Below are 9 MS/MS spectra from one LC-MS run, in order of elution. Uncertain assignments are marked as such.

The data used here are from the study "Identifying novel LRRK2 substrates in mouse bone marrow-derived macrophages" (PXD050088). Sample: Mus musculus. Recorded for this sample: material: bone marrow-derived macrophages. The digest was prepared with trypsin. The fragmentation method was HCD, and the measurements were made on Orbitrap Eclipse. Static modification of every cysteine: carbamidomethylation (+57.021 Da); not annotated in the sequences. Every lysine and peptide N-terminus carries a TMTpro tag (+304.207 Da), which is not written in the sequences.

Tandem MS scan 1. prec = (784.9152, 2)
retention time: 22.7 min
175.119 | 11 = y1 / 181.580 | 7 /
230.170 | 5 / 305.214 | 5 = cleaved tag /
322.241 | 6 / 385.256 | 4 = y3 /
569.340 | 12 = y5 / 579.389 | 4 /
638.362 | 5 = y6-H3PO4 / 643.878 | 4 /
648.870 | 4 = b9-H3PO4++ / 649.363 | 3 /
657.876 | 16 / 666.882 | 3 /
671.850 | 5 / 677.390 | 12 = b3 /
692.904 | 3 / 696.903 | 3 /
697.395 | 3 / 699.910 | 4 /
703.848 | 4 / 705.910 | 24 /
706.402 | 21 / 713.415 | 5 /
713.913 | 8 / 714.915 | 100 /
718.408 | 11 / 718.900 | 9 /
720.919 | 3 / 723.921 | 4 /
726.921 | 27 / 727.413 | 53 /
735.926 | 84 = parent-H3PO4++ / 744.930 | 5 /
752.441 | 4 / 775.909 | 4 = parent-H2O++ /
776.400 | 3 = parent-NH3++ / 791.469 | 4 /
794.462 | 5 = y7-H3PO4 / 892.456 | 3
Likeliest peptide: TRDRS[+79.9663]PSPLR (prob. 90%); else TRDRSPS[+79.9663]PLR (prob. 5%)
The doubt is over which residue is modified.
Modifications: phosphorylation on S5; Error: +0.1 ppm; Backbone bonds with an ion: 4 of 9

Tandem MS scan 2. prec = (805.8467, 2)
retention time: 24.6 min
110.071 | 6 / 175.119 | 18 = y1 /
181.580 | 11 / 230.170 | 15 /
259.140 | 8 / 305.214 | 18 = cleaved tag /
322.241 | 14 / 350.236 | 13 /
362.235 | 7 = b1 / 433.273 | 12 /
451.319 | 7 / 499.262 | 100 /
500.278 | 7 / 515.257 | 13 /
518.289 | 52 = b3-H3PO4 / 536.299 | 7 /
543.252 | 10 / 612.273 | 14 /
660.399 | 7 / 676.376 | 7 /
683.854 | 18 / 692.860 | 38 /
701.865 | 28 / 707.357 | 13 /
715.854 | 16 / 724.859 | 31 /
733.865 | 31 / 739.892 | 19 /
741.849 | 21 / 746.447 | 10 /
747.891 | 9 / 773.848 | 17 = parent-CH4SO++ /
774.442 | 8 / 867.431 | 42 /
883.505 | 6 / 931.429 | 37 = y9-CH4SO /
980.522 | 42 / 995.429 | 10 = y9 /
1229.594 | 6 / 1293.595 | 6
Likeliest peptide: GSS[+79.9663]PPSAM[+15.9949]M[+15.9949]SSR (prob. 60%); else GS[+79.9663]SPPSAM[+15.9949]M[+15.9949]SSR (prob. 10%); else GSSPPS[+79.9663]AM[+15.9949]M[+15.9949]SSR (prob. 10%); else GSSPPSAM[+15.9949]M[+15.9949]SS[+79.9663]R (prob. 5%)
The doubt is over which residue is modified.

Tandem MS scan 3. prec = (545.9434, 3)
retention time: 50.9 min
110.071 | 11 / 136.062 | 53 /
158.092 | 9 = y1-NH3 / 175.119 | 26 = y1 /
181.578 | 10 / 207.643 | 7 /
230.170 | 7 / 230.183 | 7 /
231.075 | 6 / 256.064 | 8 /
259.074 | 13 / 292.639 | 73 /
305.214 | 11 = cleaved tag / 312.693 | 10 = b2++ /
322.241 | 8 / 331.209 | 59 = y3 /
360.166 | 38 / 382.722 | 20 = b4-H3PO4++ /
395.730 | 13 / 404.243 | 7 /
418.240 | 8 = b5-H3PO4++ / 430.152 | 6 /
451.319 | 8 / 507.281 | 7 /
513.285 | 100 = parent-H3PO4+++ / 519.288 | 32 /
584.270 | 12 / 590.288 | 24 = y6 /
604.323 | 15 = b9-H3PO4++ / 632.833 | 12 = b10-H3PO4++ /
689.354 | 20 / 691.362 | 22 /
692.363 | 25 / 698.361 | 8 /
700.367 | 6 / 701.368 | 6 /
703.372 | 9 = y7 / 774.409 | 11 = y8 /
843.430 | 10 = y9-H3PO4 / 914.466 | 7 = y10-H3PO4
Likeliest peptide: YRAS[+79.9663]ALGSDGVR (prob. 99%)
Modifications: phosphorylation on S4; Error: -1.1 ppm; Backbone bonds with an ion: 6 of 11

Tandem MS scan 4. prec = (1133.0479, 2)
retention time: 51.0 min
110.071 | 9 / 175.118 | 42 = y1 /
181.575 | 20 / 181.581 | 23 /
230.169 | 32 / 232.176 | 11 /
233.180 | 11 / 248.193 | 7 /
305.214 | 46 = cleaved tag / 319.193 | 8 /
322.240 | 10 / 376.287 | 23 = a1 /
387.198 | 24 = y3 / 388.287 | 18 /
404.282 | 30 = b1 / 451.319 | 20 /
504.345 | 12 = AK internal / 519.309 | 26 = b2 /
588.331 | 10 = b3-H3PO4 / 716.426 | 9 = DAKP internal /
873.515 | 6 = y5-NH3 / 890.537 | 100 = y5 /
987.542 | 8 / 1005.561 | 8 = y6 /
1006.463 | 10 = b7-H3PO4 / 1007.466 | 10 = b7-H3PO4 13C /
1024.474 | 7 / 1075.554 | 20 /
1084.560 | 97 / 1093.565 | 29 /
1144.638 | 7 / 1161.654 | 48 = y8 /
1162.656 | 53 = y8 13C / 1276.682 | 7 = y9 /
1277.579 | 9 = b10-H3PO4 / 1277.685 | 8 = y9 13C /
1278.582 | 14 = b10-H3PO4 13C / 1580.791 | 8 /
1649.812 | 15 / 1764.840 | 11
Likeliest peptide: VDS[+79.9663]SSEDGVDAKPDR (prob. 80%); else VDSS[+79.9663]SEDGVDAKPDR (prob. 10%); else VDSSS[+79.9663]EDGVDAKPDR (prob. 5%)
The doubt is over which residue is modified.

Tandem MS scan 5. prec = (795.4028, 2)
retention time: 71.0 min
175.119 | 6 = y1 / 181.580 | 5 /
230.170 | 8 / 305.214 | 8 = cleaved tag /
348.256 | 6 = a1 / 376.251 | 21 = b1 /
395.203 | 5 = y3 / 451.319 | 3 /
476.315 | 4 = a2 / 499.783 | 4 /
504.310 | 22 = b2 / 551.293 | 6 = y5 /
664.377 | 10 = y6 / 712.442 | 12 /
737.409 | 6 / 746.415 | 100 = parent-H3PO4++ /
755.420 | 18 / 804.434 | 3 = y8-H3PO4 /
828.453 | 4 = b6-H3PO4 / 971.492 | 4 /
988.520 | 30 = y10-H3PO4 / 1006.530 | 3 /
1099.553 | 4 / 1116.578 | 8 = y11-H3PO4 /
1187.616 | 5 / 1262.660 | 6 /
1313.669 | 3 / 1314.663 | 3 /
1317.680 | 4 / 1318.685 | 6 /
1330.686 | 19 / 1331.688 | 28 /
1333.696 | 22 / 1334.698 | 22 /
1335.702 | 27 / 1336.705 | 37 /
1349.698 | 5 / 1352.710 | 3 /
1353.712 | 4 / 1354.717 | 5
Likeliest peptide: AQPSAS[+79.9663]LGVGYR (prob. 70%); else AQPS[+79.9663]ASLGVGYR (prob. 25%)
The doubt is over which residue is modified.

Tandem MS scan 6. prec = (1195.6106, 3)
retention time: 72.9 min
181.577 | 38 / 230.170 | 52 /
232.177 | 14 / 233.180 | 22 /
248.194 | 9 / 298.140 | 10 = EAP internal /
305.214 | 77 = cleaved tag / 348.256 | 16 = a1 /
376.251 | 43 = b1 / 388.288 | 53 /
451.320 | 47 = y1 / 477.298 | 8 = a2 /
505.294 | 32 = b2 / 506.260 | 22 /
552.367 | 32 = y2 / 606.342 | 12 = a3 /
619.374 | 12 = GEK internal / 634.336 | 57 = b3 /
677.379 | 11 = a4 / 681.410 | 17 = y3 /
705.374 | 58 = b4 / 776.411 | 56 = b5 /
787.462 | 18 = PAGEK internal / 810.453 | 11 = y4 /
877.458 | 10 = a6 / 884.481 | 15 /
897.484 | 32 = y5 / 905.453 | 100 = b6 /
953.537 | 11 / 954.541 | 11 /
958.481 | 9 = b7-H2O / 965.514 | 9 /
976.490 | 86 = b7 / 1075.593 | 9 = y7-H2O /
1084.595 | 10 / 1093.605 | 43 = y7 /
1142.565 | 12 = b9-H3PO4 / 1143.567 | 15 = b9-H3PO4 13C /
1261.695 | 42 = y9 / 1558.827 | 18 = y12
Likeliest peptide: AEEAAEAPS[+79.9663]PAGEKPAEPAPVSEETK (prob. 99%)
Modifications: phosphorylation on S9; Error: -0.5 ppm; Backbone bonds with an ion: 15 of 25

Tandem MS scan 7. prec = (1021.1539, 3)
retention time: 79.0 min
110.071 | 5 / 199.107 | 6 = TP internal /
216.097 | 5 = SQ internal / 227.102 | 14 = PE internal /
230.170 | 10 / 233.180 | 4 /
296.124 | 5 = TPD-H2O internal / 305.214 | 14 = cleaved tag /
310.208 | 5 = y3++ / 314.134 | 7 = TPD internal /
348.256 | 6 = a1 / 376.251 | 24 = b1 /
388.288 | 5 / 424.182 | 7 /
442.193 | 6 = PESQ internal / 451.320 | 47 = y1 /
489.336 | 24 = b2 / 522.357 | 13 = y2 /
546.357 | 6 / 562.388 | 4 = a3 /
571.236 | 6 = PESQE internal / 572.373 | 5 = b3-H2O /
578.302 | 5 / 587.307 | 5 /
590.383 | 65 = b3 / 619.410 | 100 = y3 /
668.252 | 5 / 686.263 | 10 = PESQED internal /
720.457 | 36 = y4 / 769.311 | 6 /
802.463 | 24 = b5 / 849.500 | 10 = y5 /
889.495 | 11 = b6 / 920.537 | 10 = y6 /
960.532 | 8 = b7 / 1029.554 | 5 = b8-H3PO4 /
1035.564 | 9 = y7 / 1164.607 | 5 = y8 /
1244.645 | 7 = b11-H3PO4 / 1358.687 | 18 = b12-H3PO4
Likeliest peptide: ALTPDSAS[+79.9663]SGANPESQEDAETPAK (prob. 70%); else ALTPDSASS[+79.9663]GANPESQEDAETPAK (prob. 30%)
The doubt is over which residue is modified.

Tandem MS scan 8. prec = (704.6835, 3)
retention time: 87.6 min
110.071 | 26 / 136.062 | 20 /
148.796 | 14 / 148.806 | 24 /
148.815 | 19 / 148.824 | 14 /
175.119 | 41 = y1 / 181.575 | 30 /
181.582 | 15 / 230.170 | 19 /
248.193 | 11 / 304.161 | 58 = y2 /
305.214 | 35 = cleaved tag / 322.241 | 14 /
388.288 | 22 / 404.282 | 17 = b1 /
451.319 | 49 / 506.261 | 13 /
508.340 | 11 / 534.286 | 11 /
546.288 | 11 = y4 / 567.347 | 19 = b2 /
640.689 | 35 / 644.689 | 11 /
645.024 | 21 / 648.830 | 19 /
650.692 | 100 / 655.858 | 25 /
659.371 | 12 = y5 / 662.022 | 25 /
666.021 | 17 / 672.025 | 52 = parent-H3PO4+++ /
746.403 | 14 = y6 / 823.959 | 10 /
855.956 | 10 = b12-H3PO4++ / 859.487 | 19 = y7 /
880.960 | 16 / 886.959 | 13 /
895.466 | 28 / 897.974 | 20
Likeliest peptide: VYSS[+79.9663]M[+15.9949]ERLSLLEER (prob. 50%); else VYS[+79.9663]SM[+15.9949]ERLSLLEER (prob. 45%)
The doubt is over which residue is modified.

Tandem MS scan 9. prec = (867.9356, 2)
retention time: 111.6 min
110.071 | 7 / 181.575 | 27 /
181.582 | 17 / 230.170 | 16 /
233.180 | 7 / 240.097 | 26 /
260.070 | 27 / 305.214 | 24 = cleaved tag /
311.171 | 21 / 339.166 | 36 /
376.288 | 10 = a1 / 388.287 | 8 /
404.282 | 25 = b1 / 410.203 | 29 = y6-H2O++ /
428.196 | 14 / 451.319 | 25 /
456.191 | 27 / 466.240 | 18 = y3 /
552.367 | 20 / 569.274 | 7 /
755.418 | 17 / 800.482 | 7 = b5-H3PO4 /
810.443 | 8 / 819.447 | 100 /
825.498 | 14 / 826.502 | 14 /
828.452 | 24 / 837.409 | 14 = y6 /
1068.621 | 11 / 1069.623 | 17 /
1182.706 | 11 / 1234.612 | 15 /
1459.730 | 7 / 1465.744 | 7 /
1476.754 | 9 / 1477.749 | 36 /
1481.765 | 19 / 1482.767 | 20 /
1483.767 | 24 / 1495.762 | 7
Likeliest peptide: VIS[+79.9663]VDELEYRQ (prob. 90%)
Modifications: phosphorylation on S3; Error: +0.3 ppm; Backbone bonds with an ion: 3 of 10